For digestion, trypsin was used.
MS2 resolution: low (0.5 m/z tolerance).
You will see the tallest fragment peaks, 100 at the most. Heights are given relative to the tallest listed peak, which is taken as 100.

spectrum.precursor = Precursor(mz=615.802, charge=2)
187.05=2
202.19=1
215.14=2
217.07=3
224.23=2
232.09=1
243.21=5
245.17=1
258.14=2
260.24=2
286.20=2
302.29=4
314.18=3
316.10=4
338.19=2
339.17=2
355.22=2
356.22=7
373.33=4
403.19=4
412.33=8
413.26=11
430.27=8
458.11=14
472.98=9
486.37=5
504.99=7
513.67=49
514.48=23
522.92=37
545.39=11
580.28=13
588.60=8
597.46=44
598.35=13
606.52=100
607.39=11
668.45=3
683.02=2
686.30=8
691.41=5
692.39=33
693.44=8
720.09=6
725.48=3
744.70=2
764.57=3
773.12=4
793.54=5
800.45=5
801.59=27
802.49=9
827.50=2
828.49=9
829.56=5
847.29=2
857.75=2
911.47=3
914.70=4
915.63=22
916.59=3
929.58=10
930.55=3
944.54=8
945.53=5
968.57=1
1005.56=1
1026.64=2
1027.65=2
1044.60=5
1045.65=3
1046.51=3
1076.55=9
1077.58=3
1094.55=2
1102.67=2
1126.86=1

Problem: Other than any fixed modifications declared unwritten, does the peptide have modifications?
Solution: Yes, the peptide carries a heavy SILAC label on K5 and a heavy SILAC label on K10.

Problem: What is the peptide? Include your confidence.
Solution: ADESK(+8)FDQFK(+8)
How sure: confident

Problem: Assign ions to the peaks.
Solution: 187.05 b(2) | 302.29 y(2) | 316.10 b(3) | 403.19 b(4) | 412.33 y(3)-H2O | 413.26 y(3)-NH3 | 430.27 y(3) | 458.11 y(7)²⁺ | 522.92 y(8)²⁺ | 545.39 y(4) | 580.28 y(9)²⁺ | 606.52 precursor-H2O²⁺ | 668.45 b(6)-H2O | 686.30 b(6) | 692.39 y(5) | 693.44 y(5) isotope | 801.59 b(7) | 802.49 b(7) isotope | 828.49 y(6) | 829.56 y(6) isotope | 911.47 b(8)-H2O | 915.63 y(7) | 916.59 y(7) isotope | 929.58 b(8) | 930.55 b(8) isotope | 1044.60 y(8) | 1045.65 y(8) isotope | 1076.55 b(9) | 1077.58 b(9) isotope

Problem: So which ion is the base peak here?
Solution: What appears at m/z 606.52 is precursor-H2O²⁺, namely the whole peptide after loss of water.